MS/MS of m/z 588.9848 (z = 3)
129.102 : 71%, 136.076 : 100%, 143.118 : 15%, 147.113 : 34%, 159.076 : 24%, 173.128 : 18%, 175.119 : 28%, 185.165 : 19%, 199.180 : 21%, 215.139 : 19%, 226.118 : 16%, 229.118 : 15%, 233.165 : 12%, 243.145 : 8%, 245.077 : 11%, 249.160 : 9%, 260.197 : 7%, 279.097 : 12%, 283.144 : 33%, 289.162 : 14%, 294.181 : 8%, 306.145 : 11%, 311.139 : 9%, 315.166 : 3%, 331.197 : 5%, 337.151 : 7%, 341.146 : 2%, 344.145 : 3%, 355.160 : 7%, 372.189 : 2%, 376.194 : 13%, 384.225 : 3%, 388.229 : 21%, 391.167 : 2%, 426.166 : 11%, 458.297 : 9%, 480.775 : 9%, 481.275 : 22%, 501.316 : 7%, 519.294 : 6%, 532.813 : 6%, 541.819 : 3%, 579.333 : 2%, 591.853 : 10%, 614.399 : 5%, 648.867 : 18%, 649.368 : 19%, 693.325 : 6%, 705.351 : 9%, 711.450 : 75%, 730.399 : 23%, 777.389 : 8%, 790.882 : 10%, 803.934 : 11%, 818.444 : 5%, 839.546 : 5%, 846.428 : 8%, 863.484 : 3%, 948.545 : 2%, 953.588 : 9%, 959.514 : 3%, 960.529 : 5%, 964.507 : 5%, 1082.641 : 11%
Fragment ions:
y1 +R: 175.119
y3 +GG: 289.162
y4 +V: 388.229
y5 +I: 501.316
y6 +L: 614.399
y7 +P: 711.450
y8 +K: 839.546
y9 +N: 953.588
y10 +E: 1082.641
y10++: 541.819
y12++ +DV: 648.867
y13++ +Y: 730.399
y14++ +F: 803.934
b2 +SA: 159.076
b3 +F: 306.145
y10-H2O++: 532.813
internal-VE: 229.118
internal-NK: 243.145
internal-YD: 279.097
internal-FY-CO: 283.144
internal-FY: 311.139
internal-DVE: 344.145
internal-ENK: 372.189
internal-FYD: 426.166
immonium Y: 136.076
y12++ isotope: 649.368
Peptide matches:
1. SAFYDVENKPLIVGGR	99%
Modifications: none
Formula: C80H125N21O24
Mass error: +6.8 ppm
Bond coverage: 12 of 15
Stretches of unproven order: S1-A2, D5-V6

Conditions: Protease for the digest: trypsin. The peptides were measured on Q Exactive HF.